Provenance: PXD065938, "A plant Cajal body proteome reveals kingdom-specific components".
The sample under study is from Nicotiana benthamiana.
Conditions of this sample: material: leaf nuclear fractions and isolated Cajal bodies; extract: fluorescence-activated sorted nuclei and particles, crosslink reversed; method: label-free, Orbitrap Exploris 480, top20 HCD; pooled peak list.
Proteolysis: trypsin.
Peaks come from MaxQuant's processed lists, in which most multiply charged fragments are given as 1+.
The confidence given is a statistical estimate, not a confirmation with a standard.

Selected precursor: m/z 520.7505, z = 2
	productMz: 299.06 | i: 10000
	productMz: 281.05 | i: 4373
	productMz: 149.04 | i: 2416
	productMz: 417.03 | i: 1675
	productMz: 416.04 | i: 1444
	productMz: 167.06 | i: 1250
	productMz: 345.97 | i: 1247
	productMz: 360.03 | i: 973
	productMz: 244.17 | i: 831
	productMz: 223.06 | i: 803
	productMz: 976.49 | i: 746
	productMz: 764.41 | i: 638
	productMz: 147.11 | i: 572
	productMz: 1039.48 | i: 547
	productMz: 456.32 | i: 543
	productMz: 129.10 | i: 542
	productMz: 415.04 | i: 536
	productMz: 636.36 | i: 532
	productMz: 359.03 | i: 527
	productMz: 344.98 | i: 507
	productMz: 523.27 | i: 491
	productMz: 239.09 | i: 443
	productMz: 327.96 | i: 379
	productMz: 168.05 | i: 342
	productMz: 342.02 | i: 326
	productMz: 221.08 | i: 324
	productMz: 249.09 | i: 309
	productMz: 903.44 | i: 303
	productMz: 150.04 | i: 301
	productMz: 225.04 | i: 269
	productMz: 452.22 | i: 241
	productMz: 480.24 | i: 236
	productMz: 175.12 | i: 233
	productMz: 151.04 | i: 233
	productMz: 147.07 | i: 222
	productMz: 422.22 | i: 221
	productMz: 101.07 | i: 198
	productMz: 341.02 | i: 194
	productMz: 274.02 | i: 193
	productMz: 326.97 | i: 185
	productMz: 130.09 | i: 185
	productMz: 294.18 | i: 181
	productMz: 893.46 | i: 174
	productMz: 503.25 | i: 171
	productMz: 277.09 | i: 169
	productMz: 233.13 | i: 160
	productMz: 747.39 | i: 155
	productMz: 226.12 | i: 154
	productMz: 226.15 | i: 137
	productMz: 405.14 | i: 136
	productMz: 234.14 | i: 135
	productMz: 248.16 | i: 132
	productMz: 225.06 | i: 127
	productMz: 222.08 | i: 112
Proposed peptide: M(+15.99)EQLTSSTK, 0.90
Mods: oxidation on M1; Chemical formula: C41H73N11O18S; Mass error: +0.8 ppm; Intensity explained: 12%; Bond coverage: 7 of 8; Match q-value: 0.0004; Order taken from the database: none
Fragment annotation:
147.11  y1
248.16  y2
422.22  y4
523.27  y5
636.36  y6
764.41  y7
893.46  y8
277.09  b2
405.14  b3
129.10  y1-18
130.09  y1-17
747.39  y7-17
249.09  a2
101.07  imm Q